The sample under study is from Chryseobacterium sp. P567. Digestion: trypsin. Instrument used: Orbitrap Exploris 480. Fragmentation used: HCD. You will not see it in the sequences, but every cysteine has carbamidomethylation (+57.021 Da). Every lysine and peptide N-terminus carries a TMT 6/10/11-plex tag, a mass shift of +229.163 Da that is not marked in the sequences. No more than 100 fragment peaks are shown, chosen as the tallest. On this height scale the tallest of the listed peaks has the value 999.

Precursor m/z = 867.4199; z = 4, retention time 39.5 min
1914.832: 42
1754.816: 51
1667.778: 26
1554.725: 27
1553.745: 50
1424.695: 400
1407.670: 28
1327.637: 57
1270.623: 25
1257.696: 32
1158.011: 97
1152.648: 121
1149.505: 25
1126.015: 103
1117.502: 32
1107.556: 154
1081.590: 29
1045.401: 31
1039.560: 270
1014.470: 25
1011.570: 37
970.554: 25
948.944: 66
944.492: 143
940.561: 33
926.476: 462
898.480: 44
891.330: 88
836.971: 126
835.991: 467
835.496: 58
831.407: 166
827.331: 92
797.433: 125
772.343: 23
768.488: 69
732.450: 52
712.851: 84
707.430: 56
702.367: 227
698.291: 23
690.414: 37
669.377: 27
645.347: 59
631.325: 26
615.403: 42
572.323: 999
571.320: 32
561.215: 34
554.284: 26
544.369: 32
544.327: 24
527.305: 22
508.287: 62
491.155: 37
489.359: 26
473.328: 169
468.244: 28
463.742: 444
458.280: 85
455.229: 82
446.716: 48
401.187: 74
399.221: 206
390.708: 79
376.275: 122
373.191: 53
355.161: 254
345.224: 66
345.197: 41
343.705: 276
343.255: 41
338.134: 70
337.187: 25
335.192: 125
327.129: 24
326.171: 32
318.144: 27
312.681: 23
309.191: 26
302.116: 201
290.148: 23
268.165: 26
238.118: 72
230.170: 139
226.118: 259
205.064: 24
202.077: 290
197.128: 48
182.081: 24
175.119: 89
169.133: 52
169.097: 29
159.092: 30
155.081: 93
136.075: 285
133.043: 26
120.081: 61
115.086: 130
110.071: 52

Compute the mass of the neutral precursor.
A neutral mass of 3465.650 Da follows from (m/z − 1.00728) × 4.

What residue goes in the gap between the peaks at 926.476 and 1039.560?
The separation is 113.084, consistent with leucine or isoleucine (L/I) at residue mass 113.084.

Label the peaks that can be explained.
- 175.119: y1+ +R
- 345.224: y3+ +GI
- 508.287: y4+ +Y
- 645.347: y5+ +H
- 702.367: y6+ +G
- 831.407: y7+ +E
- 944.492: y8+ +L
- 1107.556: y9+ +Y
- 554.284: y9++
- 1270.623: y10+ +Y
- 1327.637: y11+ +G
- 1424.695: y12+ +P
- 712.851: y12++
- 1553.745: y13+ +E
- 1667.778: y14+ +N
- 1754.816: y15+ +S
- 1914.832: y16+ +C
- 1158.011: y20++
- 772.343: y20+++
- 345.197: b1+ +D
- 458.280: b2+ +L
- 572.323: b3+ +N
- 669.377: b4+ +P
- 797.433: b5+ +Q
- 926.476: b6+ +E
- 1039.560: b7+ +L
- 1152.648: b8+ +L
- 463.742: y8-H2O++
- 1407.670: y12-NH3+
- 1126.015: y20-CH4SO++
- 1149.505: y20-NH3++
- 544.327: a3+
- 898.480: a6+
- 1011.570: a7+
- 155.081: internal-PG
- 205.064: internal-GM[+15.9949]
- 226.118: internal-PQ
- 268.165: internal-LPG
- 302.116: internal-PGM[+15.9949]
- 318.144: internal-PGY
- 355.161: internal-PQE
- 401.187: internal-PGM[+15.9949]V
- 468.244: internal-PQEL
- 491.155: internal-CSNE
- 561.215: internal-PGM[+15.9949]VC
- 110.071: imm H
- 133.043: imm C(cam)
- 136.075: imm Y
- 230.170: cleaved tag

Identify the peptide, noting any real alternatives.
DLNPQELLPGM[+15.9949]VCSNEPGYYLEGHYGIR [confident]

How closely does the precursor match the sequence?
m/z calculated: 867.4207. Resulting error: -0.9 ppm.